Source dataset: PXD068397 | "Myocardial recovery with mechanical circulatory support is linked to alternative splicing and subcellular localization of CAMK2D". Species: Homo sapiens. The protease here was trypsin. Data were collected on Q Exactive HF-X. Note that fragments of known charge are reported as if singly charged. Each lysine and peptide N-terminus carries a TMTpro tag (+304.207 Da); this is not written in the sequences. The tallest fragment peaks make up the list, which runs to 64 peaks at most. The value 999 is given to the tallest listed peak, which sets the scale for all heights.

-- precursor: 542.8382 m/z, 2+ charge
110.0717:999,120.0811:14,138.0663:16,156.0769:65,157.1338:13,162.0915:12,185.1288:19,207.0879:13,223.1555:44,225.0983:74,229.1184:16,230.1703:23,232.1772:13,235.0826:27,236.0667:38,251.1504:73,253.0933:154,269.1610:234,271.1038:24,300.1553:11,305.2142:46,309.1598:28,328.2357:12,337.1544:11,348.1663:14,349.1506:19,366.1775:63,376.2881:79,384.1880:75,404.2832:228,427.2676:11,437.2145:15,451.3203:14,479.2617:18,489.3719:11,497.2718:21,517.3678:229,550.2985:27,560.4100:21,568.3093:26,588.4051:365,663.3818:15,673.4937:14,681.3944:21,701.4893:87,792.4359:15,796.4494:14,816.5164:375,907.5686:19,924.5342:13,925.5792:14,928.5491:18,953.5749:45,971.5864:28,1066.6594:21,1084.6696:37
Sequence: VLAIDHL
Est. probability: 99%
Lower-ranked matches: none
PTMs: only the fixed ones
Precursor mass error: +0.5 ppm
Explained intensity: 87%
Backbone bonds with an ion: 6 of 6
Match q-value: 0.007
Species: Homo sapiens
Termini: one end was not made by the enzyme
Order not shown by the fragments: none
Marked peaks:
110.0717,Imm-H
816.5164,b5
588.4051,b3
269.1610,y2
517.3678,b2
404.2832,b1
253.0933,int DH
701.4893,b4
376.2881,a1
384.1880,y3
225.0983,int DH-CO
251.1504,y2-H2O
366.1775,y3-H2O
305.2142,tag ion
953.5749,b6
1084.6696,precursor
550.2985,y5-H2O
568.3093,y5
560.4100,a3
681.3944,y6
497.2718,y4
185.1288,int LA
479.2617,y4-H2O
229.1184,int ID
663.3818,y6-H2O
437.2145,int AIDH
925.5792,a6
673.4937,a4
157.1338,int LA-CO
300.1553,int AID
489.3719,a2